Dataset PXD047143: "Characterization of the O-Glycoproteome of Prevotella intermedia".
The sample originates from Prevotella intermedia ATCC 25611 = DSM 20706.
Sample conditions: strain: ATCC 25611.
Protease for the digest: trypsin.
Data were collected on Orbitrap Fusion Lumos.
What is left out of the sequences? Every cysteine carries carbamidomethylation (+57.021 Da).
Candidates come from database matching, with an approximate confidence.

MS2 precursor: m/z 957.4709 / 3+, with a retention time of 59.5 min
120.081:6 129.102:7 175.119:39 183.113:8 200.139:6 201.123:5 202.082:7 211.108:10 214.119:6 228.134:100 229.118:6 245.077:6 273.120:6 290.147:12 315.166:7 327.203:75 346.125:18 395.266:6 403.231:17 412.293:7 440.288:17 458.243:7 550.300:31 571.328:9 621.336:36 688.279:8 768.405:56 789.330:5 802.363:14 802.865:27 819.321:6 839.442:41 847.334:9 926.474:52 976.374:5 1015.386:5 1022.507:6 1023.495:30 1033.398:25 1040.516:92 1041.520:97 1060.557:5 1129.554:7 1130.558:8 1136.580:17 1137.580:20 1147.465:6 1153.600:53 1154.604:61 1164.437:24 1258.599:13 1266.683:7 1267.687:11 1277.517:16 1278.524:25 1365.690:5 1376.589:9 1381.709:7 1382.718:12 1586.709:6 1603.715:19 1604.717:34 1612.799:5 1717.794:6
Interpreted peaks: 175.119 = y1 | 290.147 = y2 | 403.231 = y3 | 550.300 = y4 | 621.336 = y5 | 768.405 = y6 | 839.442 = y7 | 926.474 = y8 | 1040.516 = y9 | 1153.600 = y10 | 1266.683 = y11 | 1381.709 = y12 | 228.134 = b2 | 327.203 = b3 | 440.288 = b4 | 571.328 = b5 | 1129.554 = b10 | 1258.599 = b11 | 1603.715 = b14 | 802.363 = b14++ | 273.120 = y2-NH3 | 1022.507 = y9-H2O | 1023.495 = y9-NH3 | 1136.580 = y10-NH3 | 211.108 = b2-NH3 | 200.139 = a2 | 412.293 = a4 | 201.123 = DI-CO internal | 202.082 = NS internal | 214.119 = NV internal | 229.118 = DI internal | 245.077 = DE internal | 315.166 = GEK internal | 346.125 = TED internal | 458.243 = NVLM internal | 120.081 = Imm-F | 802.865 = b14++ isotope | 1041.520 = y9 isotope | 1130.558 = b10 isotope | 1137.580 = y10-NH3 isotope | 1154.604 = y10 isotope | 1267.687 = y11 isotope | 1382.718 = y12 isotope | 1604.717 = b14 isotope
Peptide matches:
- LNVLMGEKDEETEDILNSAFAFLDR with an M+1 precursor (highly likely)
Modified residues: none
Chemical formula: C125H197N31O44S
Matched intensity: 85%
Cleavages seen: 18 of 24
Measured neutral mass: 2869.391 Da (M+1 peak)
Residues whose order the peaks leave open: L1-N2, G6-E10, T12-E13